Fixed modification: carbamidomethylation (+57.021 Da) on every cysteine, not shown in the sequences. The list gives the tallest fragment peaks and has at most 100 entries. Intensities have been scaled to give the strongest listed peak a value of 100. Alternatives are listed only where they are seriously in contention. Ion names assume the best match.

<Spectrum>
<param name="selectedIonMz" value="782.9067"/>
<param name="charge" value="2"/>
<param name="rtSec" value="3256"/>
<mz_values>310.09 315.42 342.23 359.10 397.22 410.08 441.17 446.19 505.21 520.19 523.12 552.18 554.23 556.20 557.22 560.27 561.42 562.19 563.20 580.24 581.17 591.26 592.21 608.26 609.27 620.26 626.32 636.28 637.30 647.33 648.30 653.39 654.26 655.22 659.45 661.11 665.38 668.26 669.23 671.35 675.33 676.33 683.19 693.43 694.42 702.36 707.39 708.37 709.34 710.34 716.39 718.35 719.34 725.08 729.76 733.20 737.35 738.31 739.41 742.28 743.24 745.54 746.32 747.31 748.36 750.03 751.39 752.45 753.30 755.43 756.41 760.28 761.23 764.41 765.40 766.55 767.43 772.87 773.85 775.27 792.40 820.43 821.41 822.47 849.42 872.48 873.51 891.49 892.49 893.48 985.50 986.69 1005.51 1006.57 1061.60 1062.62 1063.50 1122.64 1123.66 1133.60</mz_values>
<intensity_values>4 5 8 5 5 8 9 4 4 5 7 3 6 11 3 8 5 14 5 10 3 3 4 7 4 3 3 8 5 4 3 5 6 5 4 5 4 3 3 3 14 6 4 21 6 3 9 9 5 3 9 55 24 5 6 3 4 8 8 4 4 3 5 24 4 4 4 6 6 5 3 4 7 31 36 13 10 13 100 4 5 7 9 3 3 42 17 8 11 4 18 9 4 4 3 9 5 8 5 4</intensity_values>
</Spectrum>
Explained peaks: {"446.19": "y4", "560.27": "y5", "659.45": "y6", "716.39": "y7", "872.48": "y9", "985.50": "y10", "1122.64": "y11", "718.35": "y14²⁺", "580.24": "b5", "693.43": "b6", "792.40": "b7", "849.42": "b8", "1005.51": "b10", "342.23": "y3-NH3", "755.43": "y8-H2O", "562.19": "b5-H2O", "675.33": "b6-H2O", "665.38": "a6", "764.41": "a7", "773.85": "p-H2O²⁺", "563.20": "b5-H2O isotope", "581.17": "b5 isotope", "676.33": "b6-H2O isotope", "694.42": "b6 isotope", "873.51": "y9 isotope", "986.69": "y10 isotope", "1006.57": "b10 isotope", "1123.66": "y11 isotope"}
Proposed peptide: EALEHIVGGVNSPSR, almost certain, 99%
Share of listed intensity explained: 48%
Bond coverage: 9 of 14
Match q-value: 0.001
From protein: Glutamate-1-semialdehyde 2,1-aminomutase (hemL, A0A7W0C131)
Organism: Thermaerobacillus caldiproteolyticus

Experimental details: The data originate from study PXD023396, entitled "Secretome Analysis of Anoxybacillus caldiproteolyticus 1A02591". The specimen is from Thermaerobacillus caldiproteolyticus. Culture supernatant after 12 h at 55°C in casein medium; proteins precipitated with TCA/acetone, denatured in guanidine-HCl, reduced, alkylated, trypsin digested, ZipTip C18 desalted; LC-MS/MS on LTQ Orbitrap Elite. Conditions of this sample: strain: 1A02591; material: culture supernatant (secretome); medium: casein medium (0.3% casein, 0.2% yeast extract, artificial seawater, pH 7.5); time: 12 h growth at 55°C; extract: TCA/acetone precipitated proteins, trypsin digest; genome: JAEILW000000000. Digestion: trypsin. The measurements used LTQ Orbitrap Elite as the mass spectrometer and CID for fragmentation. Fragment m/z values are accurate only to about 0.5.